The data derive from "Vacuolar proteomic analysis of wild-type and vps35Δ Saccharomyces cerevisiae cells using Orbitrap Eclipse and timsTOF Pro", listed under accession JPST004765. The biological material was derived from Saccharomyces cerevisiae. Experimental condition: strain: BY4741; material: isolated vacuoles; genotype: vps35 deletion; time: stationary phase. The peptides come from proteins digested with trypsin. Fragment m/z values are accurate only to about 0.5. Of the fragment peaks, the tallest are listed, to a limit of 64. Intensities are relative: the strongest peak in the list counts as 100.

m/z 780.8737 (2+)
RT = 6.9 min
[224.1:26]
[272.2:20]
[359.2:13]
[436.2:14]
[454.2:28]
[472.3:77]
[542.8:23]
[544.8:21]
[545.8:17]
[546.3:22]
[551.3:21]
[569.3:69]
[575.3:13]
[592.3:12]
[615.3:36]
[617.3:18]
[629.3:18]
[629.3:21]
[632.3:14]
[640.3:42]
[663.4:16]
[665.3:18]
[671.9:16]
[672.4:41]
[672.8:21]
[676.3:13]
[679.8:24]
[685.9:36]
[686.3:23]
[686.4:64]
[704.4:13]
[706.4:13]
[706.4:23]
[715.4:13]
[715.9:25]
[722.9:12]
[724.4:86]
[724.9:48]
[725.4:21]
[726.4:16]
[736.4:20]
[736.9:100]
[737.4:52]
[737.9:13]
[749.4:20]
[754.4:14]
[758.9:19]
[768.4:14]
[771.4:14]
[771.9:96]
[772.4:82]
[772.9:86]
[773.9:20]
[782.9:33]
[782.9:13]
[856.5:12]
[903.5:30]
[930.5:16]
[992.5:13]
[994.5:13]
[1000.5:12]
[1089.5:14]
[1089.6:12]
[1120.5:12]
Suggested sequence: LPSSSPHSQAPSGHTA
Confidence: high
Other possibilities: none in contention
Elemental formula: C65H101N21O24 | Precursor error: +0.0 ppm | Protein: E3 ubiquitin-protein ligase RSP5 (RSP5, P39940) | Precursor neutral mass: 1559.733 Da | Cleavage: one end was not made by the enzyme | Order not shown by the fragments: P2-S3, P6-H7, A10-H14, T15-A16
Marked peaks:
454.2 b5-H2O or y5-H2O
472.3 y5 or b5
551.3 b6-H2O or y6-H2O
569.3 y6 or b6
632.3 y13^2
640.3 y7
685.9 b14^2
706.4 b7
724.4 y15^2
768.4 y8
771.9 p-H2O^2
903.5 b9-H2O
992.5 y10 or b10
1089.5 y11